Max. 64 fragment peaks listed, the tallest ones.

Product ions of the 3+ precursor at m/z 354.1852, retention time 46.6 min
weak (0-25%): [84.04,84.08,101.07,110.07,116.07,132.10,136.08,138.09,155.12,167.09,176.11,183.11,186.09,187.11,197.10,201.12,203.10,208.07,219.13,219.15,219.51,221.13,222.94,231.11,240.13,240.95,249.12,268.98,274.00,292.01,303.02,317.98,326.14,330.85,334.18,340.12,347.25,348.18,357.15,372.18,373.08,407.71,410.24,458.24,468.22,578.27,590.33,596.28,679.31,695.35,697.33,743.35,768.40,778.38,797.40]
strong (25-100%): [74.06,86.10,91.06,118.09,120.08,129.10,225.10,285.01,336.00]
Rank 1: SHDKQVFTV
Match confidence: 99%
Close rivals: nothing close
Theoretical neutral mass: 1059.5349 Da; Matched intensity: 41%; Bond coverage: 7 of 8; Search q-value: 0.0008; Protein match: Coiled-coil domain-containing protein 82 (CCDC82, Q8N4S0); Residues: 456-464; Species: Homo sapiens; Precursor neutral mass: 1059.534 Da; Stretches of unproven order: S1-H2
Ion assignments: 120.08 imm F | 118.09 y1 | 225.10 b2 | 84.08 imm K-NH3 | 84.04 imm Q-NH3 | 340.12 b3 | 596.28 b5 | 468.22 b4 | 101.07 imm Q | 695.35 b6 | 197.10 a2 | 110.07 imm H | 348.18 b6++ | 578.27 b5-H2O | 201.12 y2-H2O | 219.13 y2

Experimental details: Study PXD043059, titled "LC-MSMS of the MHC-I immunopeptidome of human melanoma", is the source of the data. Species: Homo sapiens. Recorded for this sample: extract: MHC class I immunoprecipitated peptides. The peptides went into the measurement without being digested by a protease. Note that the instrument was orbitrap.